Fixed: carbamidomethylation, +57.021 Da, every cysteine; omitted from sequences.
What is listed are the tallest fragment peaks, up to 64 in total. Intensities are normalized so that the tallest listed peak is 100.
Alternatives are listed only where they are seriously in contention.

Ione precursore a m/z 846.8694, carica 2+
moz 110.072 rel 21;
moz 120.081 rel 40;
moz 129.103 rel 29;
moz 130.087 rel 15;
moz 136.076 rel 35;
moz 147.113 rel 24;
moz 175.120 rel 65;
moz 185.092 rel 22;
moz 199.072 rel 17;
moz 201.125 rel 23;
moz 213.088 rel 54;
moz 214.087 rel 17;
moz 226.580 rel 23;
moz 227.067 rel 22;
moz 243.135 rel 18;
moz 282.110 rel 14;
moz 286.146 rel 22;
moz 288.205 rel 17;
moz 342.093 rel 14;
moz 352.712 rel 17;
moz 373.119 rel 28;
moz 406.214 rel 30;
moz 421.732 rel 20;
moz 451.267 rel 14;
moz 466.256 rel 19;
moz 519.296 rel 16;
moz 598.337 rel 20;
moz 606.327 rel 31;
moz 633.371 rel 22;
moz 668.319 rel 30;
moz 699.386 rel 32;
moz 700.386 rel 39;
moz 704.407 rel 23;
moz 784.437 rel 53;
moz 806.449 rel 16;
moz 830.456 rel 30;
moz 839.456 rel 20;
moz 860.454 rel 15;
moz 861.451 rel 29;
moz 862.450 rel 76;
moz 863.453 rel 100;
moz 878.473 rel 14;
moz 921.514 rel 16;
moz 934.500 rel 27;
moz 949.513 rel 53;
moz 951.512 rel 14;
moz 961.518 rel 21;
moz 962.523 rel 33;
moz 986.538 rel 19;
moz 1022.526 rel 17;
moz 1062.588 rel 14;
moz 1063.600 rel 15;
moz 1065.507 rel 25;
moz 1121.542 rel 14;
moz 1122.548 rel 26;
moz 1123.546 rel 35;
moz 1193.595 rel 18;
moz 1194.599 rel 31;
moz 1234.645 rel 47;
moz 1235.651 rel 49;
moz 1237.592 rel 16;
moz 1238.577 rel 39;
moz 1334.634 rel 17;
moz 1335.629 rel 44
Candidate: EDDPDCVYTFYLR (very strong, 99%)
Elemental formula: C75H105N17O26S | Monoisotopic mass: 1691.7137 Da | Precursor mass error: +6.2 ppm | Matched intensity: 22% | Cleavages seen: 8 of 12 | Species: Arabidopsis thaliana | Cleavage: one end was not made by the enzyme
Ion assignments: {"120.08": "imm. F", "136.08": "imm. Y", "175.12": "y1", "227.07": "b2-H2O", "288.21": "y2", "342.09": "b3-H2O", "373.12": "int PDC", "451.27": "y3", "598.34": "y4", "699.39": "y5", "862.45": "y6", "961.52": "y7", "1121.54": "y8"}

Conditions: Sample: Arabidopsis thaliana. Protease: trypsin. Tandem mass spectra were obtained on Orbitrap Exploris 240 by means of HCD fragmentation.